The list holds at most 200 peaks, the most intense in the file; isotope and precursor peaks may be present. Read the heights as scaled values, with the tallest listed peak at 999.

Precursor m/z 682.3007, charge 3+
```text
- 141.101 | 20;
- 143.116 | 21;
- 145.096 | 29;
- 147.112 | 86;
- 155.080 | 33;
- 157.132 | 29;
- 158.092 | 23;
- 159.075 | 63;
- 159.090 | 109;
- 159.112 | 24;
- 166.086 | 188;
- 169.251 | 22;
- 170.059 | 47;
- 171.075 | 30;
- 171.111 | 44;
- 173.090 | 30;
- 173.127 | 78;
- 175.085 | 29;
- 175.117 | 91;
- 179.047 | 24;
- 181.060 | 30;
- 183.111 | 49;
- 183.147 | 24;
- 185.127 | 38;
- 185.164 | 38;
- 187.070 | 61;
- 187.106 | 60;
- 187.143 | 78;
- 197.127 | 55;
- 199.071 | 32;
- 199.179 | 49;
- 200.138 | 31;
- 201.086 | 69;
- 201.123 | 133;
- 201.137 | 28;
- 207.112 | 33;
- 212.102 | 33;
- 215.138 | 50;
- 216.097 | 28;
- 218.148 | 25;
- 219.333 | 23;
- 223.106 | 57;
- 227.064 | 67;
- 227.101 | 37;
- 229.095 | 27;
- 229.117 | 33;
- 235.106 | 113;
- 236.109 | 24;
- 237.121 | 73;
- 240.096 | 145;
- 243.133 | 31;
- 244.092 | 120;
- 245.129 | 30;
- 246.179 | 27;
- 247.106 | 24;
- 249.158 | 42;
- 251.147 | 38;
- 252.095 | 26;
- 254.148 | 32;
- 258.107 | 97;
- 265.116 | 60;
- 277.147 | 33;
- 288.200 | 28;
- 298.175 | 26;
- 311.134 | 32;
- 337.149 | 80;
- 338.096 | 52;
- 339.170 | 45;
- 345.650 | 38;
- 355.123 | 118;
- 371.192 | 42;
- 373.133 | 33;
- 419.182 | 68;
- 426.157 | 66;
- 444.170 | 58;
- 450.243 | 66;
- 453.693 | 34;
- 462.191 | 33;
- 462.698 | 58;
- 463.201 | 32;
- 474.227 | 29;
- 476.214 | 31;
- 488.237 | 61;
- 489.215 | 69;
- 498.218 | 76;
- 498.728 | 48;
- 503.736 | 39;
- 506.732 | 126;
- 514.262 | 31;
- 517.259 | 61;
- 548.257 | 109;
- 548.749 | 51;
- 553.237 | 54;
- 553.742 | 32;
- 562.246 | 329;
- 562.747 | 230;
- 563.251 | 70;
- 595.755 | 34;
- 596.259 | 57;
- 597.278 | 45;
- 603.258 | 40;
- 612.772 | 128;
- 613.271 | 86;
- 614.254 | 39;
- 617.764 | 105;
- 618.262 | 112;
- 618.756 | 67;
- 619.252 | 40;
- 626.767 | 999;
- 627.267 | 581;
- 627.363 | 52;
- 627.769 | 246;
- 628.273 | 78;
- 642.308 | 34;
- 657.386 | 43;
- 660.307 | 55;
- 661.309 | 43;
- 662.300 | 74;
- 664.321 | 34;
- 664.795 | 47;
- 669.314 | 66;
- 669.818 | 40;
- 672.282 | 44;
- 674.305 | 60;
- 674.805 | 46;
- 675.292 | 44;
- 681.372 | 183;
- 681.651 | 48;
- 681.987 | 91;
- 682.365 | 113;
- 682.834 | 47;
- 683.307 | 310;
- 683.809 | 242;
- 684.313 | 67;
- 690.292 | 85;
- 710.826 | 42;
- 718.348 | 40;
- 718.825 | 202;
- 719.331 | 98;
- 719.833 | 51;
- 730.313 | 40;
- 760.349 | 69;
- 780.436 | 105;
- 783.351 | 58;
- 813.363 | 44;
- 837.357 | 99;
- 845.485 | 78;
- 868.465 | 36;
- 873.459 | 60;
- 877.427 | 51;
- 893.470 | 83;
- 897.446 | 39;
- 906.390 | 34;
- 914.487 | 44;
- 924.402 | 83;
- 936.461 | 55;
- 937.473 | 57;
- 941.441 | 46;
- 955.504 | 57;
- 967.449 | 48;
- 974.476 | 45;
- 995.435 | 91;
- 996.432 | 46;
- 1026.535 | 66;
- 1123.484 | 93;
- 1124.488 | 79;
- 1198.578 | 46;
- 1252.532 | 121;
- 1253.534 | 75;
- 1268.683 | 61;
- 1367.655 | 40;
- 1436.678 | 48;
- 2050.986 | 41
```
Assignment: ATGHGEHFSAQELAEQDAF (99%)
Elemental formula: C88H125N25O32; Mass error: -5.9 ppm; Matched intensity: 43%; Backbone bonds with an ion: 12 of 18; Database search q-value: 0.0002; From protein: Uridylate-specific endoribonuclease (ENDOU, P21128); Organism: Homo sapiens; Observed mass: 2043.880 Da; Specificity: one end was not made by the enzyme
Fragment annotation:
a2+: 145.10
b2-H2O+: 155.08
y1+: 166.09
b2+: 173.09
b4-H2O++: 175.09
b3-H2O+: 212.10
y2+: 237.12
b7++: 345.65
int. EQD-H2O: 355.12
int. QEL: 371.19
int. EQD: 373.13
b8++: 419.18
int. AEQD: 444.17
b9-H2O++: 453.69
y4-H2O+: 462.19
b9++: 462.70
b9++ isotope: 463.20
b10-H2O++: 489.22
b10++: 498.22
b6+: 553.24
b11++: 562.25
b11++ isotope: 562.75
b11++ 2nd isotope: 563.25
b12-H2O++: 617.76
b12-NH3++: 618.26
b12++: 626.77
b12++ isotope: 627.27
b12++ 2nd isotope: 627.77
b12++ 3rd isotope: 628.27
a7+: 662.30
b7-H2O+: 672.28
b13-H2O++: 674.31
b13-H2O++ isotope: 674.81
b7+: 690.29
b14++: 718.83
b14++ isotope: 719.33
b14++ 2nd isotope: 719.83
b15++: 783.35
b8+: 837.36
b9-H2O+: 906.39
b9+: 924.40
b10+: 995.44
b10+ isotope: 996.43
b11+: 1123.48
b11+ isotope: 1124.49
b12+: 1252.53
b12+ isotope: 1253.53

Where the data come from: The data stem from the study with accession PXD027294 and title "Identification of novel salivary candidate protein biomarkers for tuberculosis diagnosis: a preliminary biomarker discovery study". Species sampled: Homo sapiens. Experimental condition: material: saliva. The peptides result from digestion with trypsin. Fragmentation by HCD; spectra measured on Q Exactive.